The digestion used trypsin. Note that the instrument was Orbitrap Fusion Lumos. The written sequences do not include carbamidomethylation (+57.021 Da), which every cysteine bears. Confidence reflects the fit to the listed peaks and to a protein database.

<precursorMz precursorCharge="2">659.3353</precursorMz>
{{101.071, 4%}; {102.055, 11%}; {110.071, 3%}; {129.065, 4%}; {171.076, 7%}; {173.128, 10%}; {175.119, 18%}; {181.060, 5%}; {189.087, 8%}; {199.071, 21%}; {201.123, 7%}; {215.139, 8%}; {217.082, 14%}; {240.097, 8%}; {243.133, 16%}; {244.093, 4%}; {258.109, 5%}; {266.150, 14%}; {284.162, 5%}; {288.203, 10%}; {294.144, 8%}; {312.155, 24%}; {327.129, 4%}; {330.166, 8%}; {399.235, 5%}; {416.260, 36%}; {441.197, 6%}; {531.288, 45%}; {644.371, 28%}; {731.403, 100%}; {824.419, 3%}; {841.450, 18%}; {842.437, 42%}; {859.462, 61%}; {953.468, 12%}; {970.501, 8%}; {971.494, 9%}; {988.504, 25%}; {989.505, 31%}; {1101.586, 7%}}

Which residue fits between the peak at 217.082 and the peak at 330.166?
Observed 113.084, residue mass 113.084, matched to leucine or isoleucine (L/I).

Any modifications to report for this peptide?
No, none.

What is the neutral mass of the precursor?
By the relation M = (m/z − 1.00728) × 2, M is 1316.656 Da.

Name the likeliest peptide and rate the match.
1. ESLEQSIDQLR (almost certain, 99%)

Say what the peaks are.
immonium Q 101.071
a1 102.055
int(SL-CO) 173.128
y1 175.119
a2 189.087
b2-H2O 199.071
int(SL) 201.123
int(LE-CO) 215.139
b2 217.082
int(EQ-H2O) 240.097
int(LE) 243.133
int(DQ) 244.093
int(EQ) 258.109
y2 288.203
b3-H2O 312.155
b3 330.166
y3-NH3 399.235
y3 416.260
b4-H2O 441.197
y4 531.288
y5 644.371
y6 731.403
y7-H2O 841.450
y7-NH3 842.437
y7 859.462
y8-H2O 970.501
y8 988.504
y9 1101.586

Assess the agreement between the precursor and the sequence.
Calculation gives m/z 659.3359, hence an error of -0.9 ppm.

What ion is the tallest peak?
m/z 731.403: y6, the last 6 residues (SIDQLR), charge 1+.